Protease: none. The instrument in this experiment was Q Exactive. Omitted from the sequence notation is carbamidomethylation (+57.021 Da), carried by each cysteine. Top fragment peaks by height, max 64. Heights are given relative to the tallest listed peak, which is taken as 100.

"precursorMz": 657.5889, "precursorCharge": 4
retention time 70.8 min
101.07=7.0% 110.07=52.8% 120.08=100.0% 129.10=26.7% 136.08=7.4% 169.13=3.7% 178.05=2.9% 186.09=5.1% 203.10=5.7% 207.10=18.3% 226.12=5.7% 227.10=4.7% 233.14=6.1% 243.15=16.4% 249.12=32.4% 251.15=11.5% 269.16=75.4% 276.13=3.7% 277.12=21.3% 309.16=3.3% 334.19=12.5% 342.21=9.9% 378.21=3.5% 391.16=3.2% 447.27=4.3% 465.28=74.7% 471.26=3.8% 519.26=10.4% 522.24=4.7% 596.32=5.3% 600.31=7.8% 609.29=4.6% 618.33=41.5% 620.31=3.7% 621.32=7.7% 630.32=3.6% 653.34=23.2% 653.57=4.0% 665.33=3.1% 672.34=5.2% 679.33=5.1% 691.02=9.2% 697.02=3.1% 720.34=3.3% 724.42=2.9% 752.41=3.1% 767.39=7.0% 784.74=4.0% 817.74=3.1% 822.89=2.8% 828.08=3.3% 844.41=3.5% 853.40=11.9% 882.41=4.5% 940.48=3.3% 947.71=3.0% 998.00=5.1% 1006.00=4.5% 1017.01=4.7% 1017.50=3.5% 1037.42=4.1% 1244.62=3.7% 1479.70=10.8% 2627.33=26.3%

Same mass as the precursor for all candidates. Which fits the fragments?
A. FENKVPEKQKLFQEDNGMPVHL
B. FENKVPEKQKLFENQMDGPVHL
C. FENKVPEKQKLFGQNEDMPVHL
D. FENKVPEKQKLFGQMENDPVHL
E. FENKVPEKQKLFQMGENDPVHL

The answer is A, FENKVPEKQKLFQEDNGMPVHL.

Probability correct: 0.99
Peak identities: imm. Q 101.07; imm. H 110.07; imm. F 120.08; PE internal 227.10; y4++ 233.14; NK internal 243.15; a2 249.12; y2-H2O 251.15; y2 269.16; FQ internal 276.13; b2 277.12; PVH internal 334.19; NKV internal 342.21; b3 391.16; y4-H2O 447.27; y4 465.28; ENKV internal 471.26; b4 519.26; y5 596.32; b5-H2O 600.31; b5 618.33; y6 653.34; y7 767.39; y8 882.41; parent 2627.33